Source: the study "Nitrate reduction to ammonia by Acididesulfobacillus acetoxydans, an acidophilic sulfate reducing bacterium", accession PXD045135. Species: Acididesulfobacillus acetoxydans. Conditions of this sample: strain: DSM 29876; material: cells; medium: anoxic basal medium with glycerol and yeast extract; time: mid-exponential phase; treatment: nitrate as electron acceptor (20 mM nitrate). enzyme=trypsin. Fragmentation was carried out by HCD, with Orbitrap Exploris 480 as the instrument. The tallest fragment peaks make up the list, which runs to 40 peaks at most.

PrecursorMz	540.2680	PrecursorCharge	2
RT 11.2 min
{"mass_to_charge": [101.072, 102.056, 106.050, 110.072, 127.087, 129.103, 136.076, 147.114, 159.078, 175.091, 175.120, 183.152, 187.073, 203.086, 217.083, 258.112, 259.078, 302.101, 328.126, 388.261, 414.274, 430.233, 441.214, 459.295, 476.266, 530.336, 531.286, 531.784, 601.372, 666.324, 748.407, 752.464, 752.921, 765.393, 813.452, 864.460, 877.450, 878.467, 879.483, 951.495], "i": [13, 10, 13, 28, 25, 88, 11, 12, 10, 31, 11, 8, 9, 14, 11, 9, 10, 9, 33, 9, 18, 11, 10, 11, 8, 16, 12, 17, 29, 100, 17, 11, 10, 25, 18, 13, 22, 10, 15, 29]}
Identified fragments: 129.10 y1-H2O | 175.09 a2 | 601.37 y7 | 877.45 y9 | 813.45 y9-CH4SO | 748.41 y8 | 530.34 y6 | 203.09 b2 | 147.11 y1 | 459.30 y5 | 102.06 imm E | 388.26 y4
First choice: AMEM[Oxidation]AAAAGLK
Conf.: very strong
Modifications: oxidation on M4 | Elemental formula: C44H78N12O15S2 | Matched intensity: 36% | Bond coverage: 7 of 10 | Neutral mass: 1078.521 Da
Likely co-fragmented peptide: KSVVPQLHGD (2+), giving 328.13 y3 | 414.27 b4 | 441.21 y4 | 666.32 y6 | 765.39 y7 | 864.46 y8 | 951.50 y9